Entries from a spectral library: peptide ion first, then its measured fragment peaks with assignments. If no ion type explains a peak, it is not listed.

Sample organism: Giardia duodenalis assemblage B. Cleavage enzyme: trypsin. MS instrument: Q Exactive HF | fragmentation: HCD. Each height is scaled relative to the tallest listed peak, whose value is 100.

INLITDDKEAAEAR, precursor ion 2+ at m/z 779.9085
m/z = 175.119 RelativeIntensity = 18 annotation = y1
m/z = 200.139 RelativeIntensity = 8 annotation = a2
m/z = 211.108 RelativeIntensity = 6 annotation = b2-NH3
m/z = 228.134 RelativeIntensity = 100 annotation = b2
m/z = 246.155 RelativeIntensity = 27 annotation = y2
m/z = 313.222 RelativeIntensity = 5 annotation = a3
m/z = 323.209 RelativeIntensity = 6 annotation = b3-H2O
m/z = 324.191 RelativeIntensity = 5 annotation = b3-NH3
m/z = 341.218 RelativeIntensity = 82 annotation = b3
m/z = 426.306 RelativeIntensity = 5 annotation = a4
m/z = 454.305 RelativeIntensity = 5 annotation = b4
m/z = 517.272 RelativeIntensity = 11 annotation = y5
m/z = 553.260 RelativeIntensity = 9 annotation = y10²⁺
m/z = 609.804 RelativeIntensity = 17 annotation = y11²⁺
m/z = 646.315 RelativeIntensity = 11 annotation = y6
m/z = 666.345 RelativeIntensity = 20 annotation = y12²⁺
m/z = 723.369 RelativeIntensity = 12 annotation = y13²⁺
m/z = 771.389 RelativeIntensity = 18 annotation = parent-NH3²⁺
m/z = 774.407 RelativeIntensity = 22 annotation = y7
m/z = 889.432 RelativeIntensity = 16 annotation = y8
m/z = 1004.464 RelativeIntensity = 18 annotation = y9
m/z = 1025.511 RelativeIntensity = 8 annotation = b9-NH3
m/z = 1026.509 RelativeIntensity = 9 annotation = b9-NH3 isotope
m/z = 1087.506 RelativeIntensity = 6 annotation = y10-H2O
m/z = 1105.512 RelativeIntensity = 85 annotation = y10
m/z = 1331.685 RelativeIntensity = 10 annotation = y12
Certainty: 99%

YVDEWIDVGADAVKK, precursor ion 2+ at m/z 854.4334
m/z = 129.103 RelativeIntensity = 20 annotation = y1-H2O
m/z = 130.086 RelativeIntensity = 6 annotation = y1-NH3
m/z = 136.076 RelativeIntensity = 77 annotation = imm. Y
m/z = 147.113 RelativeIntensity = 8 annotation = y1
m/z = 159.092 RelativeIntensity = 28 annotation = imm. W
m/z = 215.103 RelativeIntensity = 7 annotation = int(VD)
m/z = 217.081 RelativeIntensity = 5 annotation = int(DE-CO)
m/z = 235.144 RelativeIntensity = 100 annotation = a2
m/z = 245.077 RelativeIntensity = 23 annotation = int(DE)
m/z = 257.198 RelativeIntensity = 4 annotation = y2-H2O
m/z = 263.139 RelativeIntensity = 35 annotation = b2
m/z = 275.208 RelativeIntensity = 22 annotation = y2
m/z = 298.118 RelativeIntensity = 3 annotation = int(EW-H2O)
m/z = 315.129 RelativeIntensity = 5 annotation = int(GADA)
m/z = 316.128 RelativeIntensity = 7 annotation = int(EW)
m/z = 344.145 RelativeIntensity = 8 annotation = int(VDE)
m/z = 374.275 RelativeIntensity = 6 annotation = y3
m/z = 378.166 RelativeIntensity = 43 annotation = b3
m/z = 413.145 RelativeIntensity = 6 annotation = int(DEW-H2O)
m/z = 431.156 RelativeIntensity = 34 annotation = int(DEW)
m/z = 445.313 RelativeIntensity = 22 annotation = y4
m/z = 479.216 RelativeIntensity = 15 annotation = a4
m/z = 507.208 RelativeIntensity = 28 annotation = b4
m/z = 544.241 RelativeIntensity = 8 annotation = int(DEWI)
m/z = 560.340 RelativeIntensity = 11 annotation = y5
m/z = 631.377 RelativeIntensity = 6 annotation = y6
m/z = 656.844 RelativeIntensity = 4 annotation = y12-H2O²⁺
m/z = 665.295 RelativeIntensity = 22 annotation = a5
m/z = 665.859 RelativeIntensity = 4 annotation = y12²⁺
m/z = 688.398 RelativeIntensity = 59 annotation = y7
m/z = 693.287 RelativeIntensity = 22 annotation = b5
m/z = 723.366 RelativeIntensity = 11 annotation = y13²⁺
m/z = 772.895 RelativeIntensity = 5 annotation = y14²⁺
m/z = 787.470 RelativeIntensity = 41 annotation = y8
m/z = 806.369 RelativeIntensity = 10 annotation = b6
m/z = 884.482 RelativeIntensity = 4 annotation = y9-H2O
m/z = 902.494 RelativeIntensity = 97 annotation = y9
m/z = 921.402 RelativeIntensity = 5 annotation = b7
m/z = 1015.576 RelativeIntensity = 76 annotation = y10
m/z = 1201.655 RelativeIntensity = 51 annotation = y11
m/z = 1330.704 RelativeIntensity = 11 annotation = y12
m/z = 1445.724 RelativeIntensity = 40 annotation = y13
Certainty: 99%